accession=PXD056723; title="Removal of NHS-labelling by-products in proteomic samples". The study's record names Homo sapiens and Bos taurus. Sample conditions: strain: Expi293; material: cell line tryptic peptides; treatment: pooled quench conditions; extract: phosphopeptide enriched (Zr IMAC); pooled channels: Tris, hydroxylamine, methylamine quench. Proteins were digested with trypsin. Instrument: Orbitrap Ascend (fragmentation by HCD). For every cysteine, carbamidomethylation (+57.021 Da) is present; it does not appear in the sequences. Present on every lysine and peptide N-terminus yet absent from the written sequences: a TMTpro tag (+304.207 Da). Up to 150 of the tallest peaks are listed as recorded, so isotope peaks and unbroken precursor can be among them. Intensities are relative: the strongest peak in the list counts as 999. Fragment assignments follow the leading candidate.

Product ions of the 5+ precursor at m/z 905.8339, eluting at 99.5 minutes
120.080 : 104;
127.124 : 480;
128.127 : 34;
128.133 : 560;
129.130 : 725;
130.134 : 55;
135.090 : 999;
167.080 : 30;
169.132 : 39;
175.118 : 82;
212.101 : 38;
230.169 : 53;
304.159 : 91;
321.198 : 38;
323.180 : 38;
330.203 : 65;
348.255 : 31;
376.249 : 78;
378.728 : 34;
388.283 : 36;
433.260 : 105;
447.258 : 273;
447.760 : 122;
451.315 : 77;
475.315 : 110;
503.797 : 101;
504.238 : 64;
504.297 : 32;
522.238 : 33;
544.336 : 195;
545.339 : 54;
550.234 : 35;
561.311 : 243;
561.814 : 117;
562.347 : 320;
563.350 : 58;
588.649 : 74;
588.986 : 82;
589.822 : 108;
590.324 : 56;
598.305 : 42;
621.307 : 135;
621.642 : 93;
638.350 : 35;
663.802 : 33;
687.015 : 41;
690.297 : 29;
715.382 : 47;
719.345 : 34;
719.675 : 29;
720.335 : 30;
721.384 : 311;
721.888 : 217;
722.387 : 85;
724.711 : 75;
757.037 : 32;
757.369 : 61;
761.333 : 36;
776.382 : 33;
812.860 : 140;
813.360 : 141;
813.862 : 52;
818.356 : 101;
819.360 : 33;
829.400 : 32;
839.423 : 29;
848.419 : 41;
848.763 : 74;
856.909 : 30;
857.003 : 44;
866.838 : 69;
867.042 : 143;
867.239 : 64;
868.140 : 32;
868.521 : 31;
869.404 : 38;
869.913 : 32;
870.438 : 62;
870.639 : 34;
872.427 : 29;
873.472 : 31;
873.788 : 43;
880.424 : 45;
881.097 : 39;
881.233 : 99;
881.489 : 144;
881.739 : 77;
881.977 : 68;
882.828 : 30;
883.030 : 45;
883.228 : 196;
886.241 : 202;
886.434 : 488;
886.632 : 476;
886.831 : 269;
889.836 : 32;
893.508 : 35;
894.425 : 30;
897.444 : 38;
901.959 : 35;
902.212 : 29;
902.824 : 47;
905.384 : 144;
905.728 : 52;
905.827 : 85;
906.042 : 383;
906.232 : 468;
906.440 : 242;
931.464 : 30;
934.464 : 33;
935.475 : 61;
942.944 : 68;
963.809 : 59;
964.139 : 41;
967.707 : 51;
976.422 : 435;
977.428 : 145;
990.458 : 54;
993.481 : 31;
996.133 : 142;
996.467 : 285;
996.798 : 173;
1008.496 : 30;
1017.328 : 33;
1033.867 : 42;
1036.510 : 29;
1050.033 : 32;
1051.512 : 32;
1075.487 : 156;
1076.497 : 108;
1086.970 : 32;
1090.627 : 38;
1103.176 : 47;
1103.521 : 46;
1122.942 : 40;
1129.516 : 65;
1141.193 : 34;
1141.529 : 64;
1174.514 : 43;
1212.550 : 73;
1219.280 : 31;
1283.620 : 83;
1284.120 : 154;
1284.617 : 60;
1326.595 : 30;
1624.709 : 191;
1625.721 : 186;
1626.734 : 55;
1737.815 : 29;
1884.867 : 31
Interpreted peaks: 129.130 reporter ion, 128.133 reporter ion, 886.434 parent-H3PO4^5 isotope, 127.124 reporter ion, 886.632 parent-H3PO4^5 2nd isotope, 976.422 y10+, 562.347 b3+, 721.384 b12-H3PO4++, 996.467 y28+++ isotope, 447.258 b6++, 886.831 parent-H3PO4^5 3rd isotope, 561.311 b8++, 721.888 b12-H3PO4++ isotope, 886.241 parent-H3PO4^5, 544.336 b3-H2O+, 1624.709 y16+, 1625.721 y16+ isotope, 996.798 y28+++ 2nd isotope, 1075.487 y11+, 1284.120 y25++ isotope, 977.428 y10+ isotope, 996.133 y28+++, 813.360 y16++ isotope, 812.860 y16++, 447.760 b6++ isotope, 561.814 b8++ isotope, 475.315 b2+, 589.822 b9++, 1076.497 y11+ isotope, 120.080 Imm-F, 503.797 b7++, 818.356 y8+, 304.159 y2+, 905.827 parent^5, 722.387 b12-H3PO4++ 2nd isotope, 1283.620 y25++, 175.118 y1+, 376.249 b1+, 1212.550 y12+, 942.944 y18++, 504.238 y4+, 757.369 b18+++ isotope, 1284.617 y25++ 2nd isotope, 563.350 b3+ isotope, 590.324 b9++ isotope, 1626.734 y16+ 2nd isotope, 130.134 reporter ion, 545.339 b3-H2O+ isotope, 813.862 y16++ 2nd isotope, 598.305 b14+++, 881.097 b22+++, 212.101 int PN, 869.404 y17++, 761.333 y7+, 550.234 int PNSNH, 893.508 b6+, 638.350 b10++, 128.127 reporter ion, 719.345 b17+++, 819.360 y8+ isotope, 663.802 y13++, 504.297 b7++ isotope, 869.913 y17++ isotope, 757.037 b18+++, 1884.867 y18+, 348.255 a1+, 1326.595 y13+, 931.464 b15-H3PO4++, 719.675 b17+++ isotope, 690.297 y6+, 1737.815 y17+
Proposed peptide: AVSPPHLDGPPS(+79.97)PRS(+79.97)PVIGSEVFLPNSNHVASGAGEAEER (strong); alternatively AVSPPHLDGPPS(+79.97)PRSPVIGS(+79.97)EVFLPNSNHVASGAGEAEER (very weak)
Modified residues: phosphorylation on S12 and phosphorylation on S15
Elemental formula: C184[13C]7H301N53[15N]2O68P2
Mass error: -2.3 ppm
Bonds covered: 26 of 39
From protein: Protein PML (PML, P29590)
Species: Homo sapiens